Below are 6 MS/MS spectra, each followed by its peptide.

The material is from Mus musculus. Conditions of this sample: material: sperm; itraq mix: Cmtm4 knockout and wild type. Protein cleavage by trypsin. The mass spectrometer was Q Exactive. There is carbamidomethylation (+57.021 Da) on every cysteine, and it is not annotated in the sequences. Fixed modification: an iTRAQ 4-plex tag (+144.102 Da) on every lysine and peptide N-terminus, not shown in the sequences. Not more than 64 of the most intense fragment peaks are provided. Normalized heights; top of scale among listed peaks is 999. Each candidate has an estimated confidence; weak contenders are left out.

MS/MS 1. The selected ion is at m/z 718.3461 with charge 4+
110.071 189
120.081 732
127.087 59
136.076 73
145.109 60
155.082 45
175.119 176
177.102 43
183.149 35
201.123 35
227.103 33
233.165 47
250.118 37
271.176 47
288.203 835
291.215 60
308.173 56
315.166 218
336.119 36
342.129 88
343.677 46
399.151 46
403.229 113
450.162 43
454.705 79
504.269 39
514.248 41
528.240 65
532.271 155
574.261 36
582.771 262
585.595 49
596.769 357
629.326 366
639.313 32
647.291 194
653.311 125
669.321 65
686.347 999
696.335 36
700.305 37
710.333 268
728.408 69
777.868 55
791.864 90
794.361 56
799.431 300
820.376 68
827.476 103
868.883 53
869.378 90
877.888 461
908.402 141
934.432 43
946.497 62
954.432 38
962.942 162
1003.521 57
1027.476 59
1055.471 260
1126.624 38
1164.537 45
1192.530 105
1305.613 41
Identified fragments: {"686.35": "y6", "288.20": "y2", "120.08": "Imm-F", "877.89": "b13²⁺", "629.33": "y5", "596.77": "b8²⁺", "799.43": "y7", "710.33": "b10²⁺", "1055.47": "b7", "315.17": "y5²⁺", "647.29": "b4", "110.07": "Imm-H", "175.12": "y1", "962.94": "b15²⁺", "908.40": "b6", "653.31": "b9²⁺", "403.23": "y3", "1192.53": "b8", "869.38": "b13-NH3²⁺", "791.86": "b11²⁺", "342.13": "int(PED)", "454.71": "b6²⁺", "136.08": "Imm-Y", "820.38": "b12²⁺", "528.24": "b7²⁺", "669.32": "y6-NH3", "946.50": "y8", "145.11": "intact tag", "1027.48": "b16-H2O²⁺", "127.09": "int(GP-CO)", "1003.52": "y9", "308.17": "b1", "794.36": "b5", "868.88": "b13-H2O²⁺", "585.60": "b13³⁺", "271.18": "y2-NH3", "399.15": "int(GPED)", "343.68": "y6²⁺", "1164.54": "a8", "155.08": "int(GP)", "934.43": "b14²⁺", "450.16": "int(NYGD)", "514.25": "b3-H2O", "1305.61": "b9", "504.27": "a3", "954.43": "b15-NH3²⁺", "336.12": "int(YGD)", "227.10": "int(PE)"}
Peptide call: YSHDFNFHINYGDLGFLGPEDLR
Reliability: 0.99
Precursor error: -1.0 ppm | Cleavages seen: 19 of 22 | From protein: Hypoxia up-regulated protein 1 (Hyou1, Q9JKR6) | Organism: Mus musculus

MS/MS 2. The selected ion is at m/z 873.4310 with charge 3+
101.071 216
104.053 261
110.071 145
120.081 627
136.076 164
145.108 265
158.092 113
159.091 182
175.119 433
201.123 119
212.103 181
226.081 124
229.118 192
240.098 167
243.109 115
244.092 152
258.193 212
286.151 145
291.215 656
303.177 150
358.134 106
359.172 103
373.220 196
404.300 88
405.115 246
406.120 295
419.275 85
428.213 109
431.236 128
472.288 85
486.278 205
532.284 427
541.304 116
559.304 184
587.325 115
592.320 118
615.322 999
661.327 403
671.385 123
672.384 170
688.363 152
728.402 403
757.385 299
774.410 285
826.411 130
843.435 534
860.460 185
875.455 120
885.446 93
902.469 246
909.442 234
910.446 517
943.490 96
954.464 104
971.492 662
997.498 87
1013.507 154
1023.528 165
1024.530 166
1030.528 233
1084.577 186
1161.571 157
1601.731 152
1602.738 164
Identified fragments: {"615.32": "b4", "971.49": "b7", "843.44": "b6", "175.12": "y1", "532.28": "y4", "661.33": "y5", "728.40": "b5", "757.39": "y6-NH3", "774.41": "y6", "145.11": "intact tag", "104.05": "Imm-M", "902.47": "y7", "1030.53": "y8", "101.07": "Imm-Q", "258.19": "b1", "486.28": "b3", "229.12": "int(ID)", "1084.58": "b8", "1161.57": "y9", "1013.51": "y8-NH3", "244.09": "int(NE)", "303.18": "y2", "286.15": "y2-NH3", "826.41": "b6-NH3", "431.24": "y3", "226.08": "int(NE-H2O)", "201.12": "int(ID-CO)", "587.33": "a4", "243.11": "int(NQ)", "158.09": "y1-NH3", "358.13": "int(NNE)", "954.46": "b7-NH3", "359.17": "int(LMN)", "885.45": "y7-NH3"}
Peptide call: INNEIDQLMNQMQQIETQQR
Reliability: 0.99
Precursor error: +0.1 ppm | Cleavages seen: 16 of 19 | From protein: Structural maintenance of chromosomes protein 3 (Smc3, Q9CW03) | Organism: Mus musculus

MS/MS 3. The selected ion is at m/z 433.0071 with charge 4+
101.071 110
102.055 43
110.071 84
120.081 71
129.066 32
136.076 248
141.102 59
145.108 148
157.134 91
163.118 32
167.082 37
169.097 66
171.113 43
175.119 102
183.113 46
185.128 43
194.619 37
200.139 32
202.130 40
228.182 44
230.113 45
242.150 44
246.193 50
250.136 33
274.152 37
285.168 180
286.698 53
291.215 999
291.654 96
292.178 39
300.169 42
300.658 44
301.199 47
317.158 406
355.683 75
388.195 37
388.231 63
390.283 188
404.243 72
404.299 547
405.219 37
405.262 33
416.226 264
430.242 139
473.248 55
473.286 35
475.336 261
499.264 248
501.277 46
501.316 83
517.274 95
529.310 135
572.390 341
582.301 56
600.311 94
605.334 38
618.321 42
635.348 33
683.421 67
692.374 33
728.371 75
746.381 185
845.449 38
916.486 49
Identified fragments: {"291.22": "y1", "404.30": "y2", "317.16": "b2", "572.39": "y4", "416.23": "b3", "475.34": "y3", "499.26": "b4-H2O", "746.38": "b6", "145.11": "intact tag", "101.07": "Imm-Q", "517.27": "b4", "600.31": "b5-H2O", "157.13": "int(AL-CO)", "728.37": "b6-H2O", "683.42": "y5-NH3", "169.10": "int(PA)", "388.23": "a3", "141.10": "int(PA-CO)", "286.70": "y4²⁺", "916.49": "b8", "230.11": "int(TQ)", "242.15": "int(LQ)", "185.13": "int(AL)", "171.11": "int(VA)", "618.32": "b5", "202.13": "b1", "845.45": "b7"}
Peptide call: GDVTTQVALQPALK
Reliability: 0.99
Precursor error: -1.9 ppm | Cleavages seen: 12 of 13 | From protein: Superoxide dismutase [Mn], mitochondrial (Sod2, P09671) | Organism: Mus musculus

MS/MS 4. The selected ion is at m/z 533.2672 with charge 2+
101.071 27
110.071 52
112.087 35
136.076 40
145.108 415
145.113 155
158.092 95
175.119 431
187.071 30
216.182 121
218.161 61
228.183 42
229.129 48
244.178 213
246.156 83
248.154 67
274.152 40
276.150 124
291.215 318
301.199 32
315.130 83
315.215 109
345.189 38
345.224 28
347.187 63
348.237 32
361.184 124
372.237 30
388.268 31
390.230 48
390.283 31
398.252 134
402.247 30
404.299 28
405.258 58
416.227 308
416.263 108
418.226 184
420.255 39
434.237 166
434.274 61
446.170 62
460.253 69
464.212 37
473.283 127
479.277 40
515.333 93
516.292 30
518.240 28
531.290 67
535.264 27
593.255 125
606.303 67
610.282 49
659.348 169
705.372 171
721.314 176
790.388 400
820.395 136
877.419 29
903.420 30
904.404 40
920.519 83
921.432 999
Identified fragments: {"175.12": "y1", "145.11": "intact tag", "790.39": "y7", "721.31": "b5", "659.35": "y6", "473.28": "y4", "593.26": "b4", "276.15": "b1", "158.09": "y1-NH3", "315.13": "int(GEQ)", "246.16": "y2", "248.15": "a1", "446.17": "int(MGEQ)", "229.13": "y2-NH3", "464.21": "b3", "112.09": "Imm-R-NH3", "345.22": "y3", "101.07": "Imm-Q"}
Peptide call: MMGEQVAR
Reliability: 0.99
Precursor error: -2.8 ppm | Cleavages seen: 7 of 7 | From protein: Prostaglandin reductase 1 (Ptgr1, Q91YR9) | Organism: Mus musculus

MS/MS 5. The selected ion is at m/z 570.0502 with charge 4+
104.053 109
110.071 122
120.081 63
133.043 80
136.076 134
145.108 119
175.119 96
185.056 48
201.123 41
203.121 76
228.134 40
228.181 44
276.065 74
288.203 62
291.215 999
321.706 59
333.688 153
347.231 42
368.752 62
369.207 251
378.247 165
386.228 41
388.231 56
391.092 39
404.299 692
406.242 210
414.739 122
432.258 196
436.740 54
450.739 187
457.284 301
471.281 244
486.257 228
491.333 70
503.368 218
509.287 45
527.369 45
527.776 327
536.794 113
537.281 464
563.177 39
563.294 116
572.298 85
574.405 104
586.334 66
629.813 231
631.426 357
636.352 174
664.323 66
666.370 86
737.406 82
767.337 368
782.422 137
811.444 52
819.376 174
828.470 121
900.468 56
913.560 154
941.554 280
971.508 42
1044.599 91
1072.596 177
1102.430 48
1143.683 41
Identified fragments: {"291.22": "y1", "404.30": "y2", "767.34": "b13²⁺", "631.43": "y5", "527.78": "b9-H2O²⁺", "369.21": "b6²⁺", "629.81": "b11²⁺", "486.26": "b8²⁺", "503.37": "y3", "432.26": "b3", "450.74": "b7²⁺", "333.69": "b5²⁺", "136.08": "Imm-Y", "110.07": "Imm-H", "145.11": "intact tag", "563.29": "b10-H2O²⁺", "574.41": "y4", "666.37": "b5", "572.30": "b10²⁺", "737.41": "b6", "133.04": "Imm-C(cam)", "276.07": "int(DC)", "900.47": "b7", "971.51": "b8", "201.12": "int(TV)", "228.13": "int(GAV)", "391.09": "int(DCD)"}
Peptide call: STVPHAYATADCDLGAVLK
Reliability: 0.99
Precursor error: +0.1 ppm | Cleavages seen: 13 of 18 | From protein: Pyruvate dehydrogenase protein X component, mitochondrial (Pdhx, Q8BKZ9) | Organism: Mus musculus

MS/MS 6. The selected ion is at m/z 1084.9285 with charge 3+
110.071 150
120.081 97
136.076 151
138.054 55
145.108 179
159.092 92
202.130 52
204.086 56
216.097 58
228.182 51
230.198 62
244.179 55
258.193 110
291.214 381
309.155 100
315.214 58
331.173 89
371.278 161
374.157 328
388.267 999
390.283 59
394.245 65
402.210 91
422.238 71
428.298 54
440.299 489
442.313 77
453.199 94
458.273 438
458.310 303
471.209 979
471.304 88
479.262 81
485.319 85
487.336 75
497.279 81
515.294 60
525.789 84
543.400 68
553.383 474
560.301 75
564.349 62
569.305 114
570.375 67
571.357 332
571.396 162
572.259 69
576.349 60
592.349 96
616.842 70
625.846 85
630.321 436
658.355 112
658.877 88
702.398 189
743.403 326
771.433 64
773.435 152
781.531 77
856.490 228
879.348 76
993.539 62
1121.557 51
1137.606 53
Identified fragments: {"388.27": "y2", "440.30": "b3-H2O", "553.38": "b4-H2O", "291.21": "y1", "458.31": "b3", "145.11": "intact tag", "571.40": "b4", "371.28": "b2", "136.08": "Imm-Y", "258.19": "b1", "309.16": "int(PPN)", "592.35": "int(PPNLGI)", "159.09": "Imm-W", "479.26": "int(PPNLG)", "781.53": "b6", "487.34": "y3", "422.24": "int(PPNL)", "543.40": "a4", "230.20": "a1"}
Peptide call: ILSIPIWPPNLGISQNCVYEAQQVPK
Reliability: 0.90
Precursor error: +0.5 ppm | Cleavages seen: 8 of 25 | From protein: Protein angel homolog 2 (Angel2, Q8K1C0) | Organism: Mus musculus